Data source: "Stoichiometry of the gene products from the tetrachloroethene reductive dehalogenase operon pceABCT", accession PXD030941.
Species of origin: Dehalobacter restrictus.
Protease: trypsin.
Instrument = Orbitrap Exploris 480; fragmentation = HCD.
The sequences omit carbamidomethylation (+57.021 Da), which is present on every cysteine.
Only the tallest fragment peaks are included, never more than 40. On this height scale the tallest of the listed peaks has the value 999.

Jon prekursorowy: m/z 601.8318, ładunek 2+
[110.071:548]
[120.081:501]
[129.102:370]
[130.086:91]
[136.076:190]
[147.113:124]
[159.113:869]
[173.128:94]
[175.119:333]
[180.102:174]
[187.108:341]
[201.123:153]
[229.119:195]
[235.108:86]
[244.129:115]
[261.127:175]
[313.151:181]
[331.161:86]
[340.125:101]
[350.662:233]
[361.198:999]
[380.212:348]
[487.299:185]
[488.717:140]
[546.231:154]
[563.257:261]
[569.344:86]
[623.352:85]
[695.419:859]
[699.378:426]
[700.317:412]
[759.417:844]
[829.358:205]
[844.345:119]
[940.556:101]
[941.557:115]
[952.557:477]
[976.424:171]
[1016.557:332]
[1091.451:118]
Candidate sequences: {"SVGSLPM(+15.99)VQLR": "confident, 99%"}
PTMs: oxidation on M7
Molecular formula: C51H91N15O16S
Calculated monoisotopic mass: 1201.6489 Da
Precursor error: +0.1 ppm
Share of listed intensity explained: 42%
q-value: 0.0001
Measured neutral mass: 1201.649 Da
Explained peaks: 159.113 [a2+], 695.419 [y6-CH4SO+], 759.417 [y6+], 952.557 [y9-CH4SO+], 380.212 [y6++], 187.108 [b2+], 175.119 [y1+], 1016.557 [y9+], 313.151 [b4-H2O+], 244.129 [b3+], 331.161 [b4+]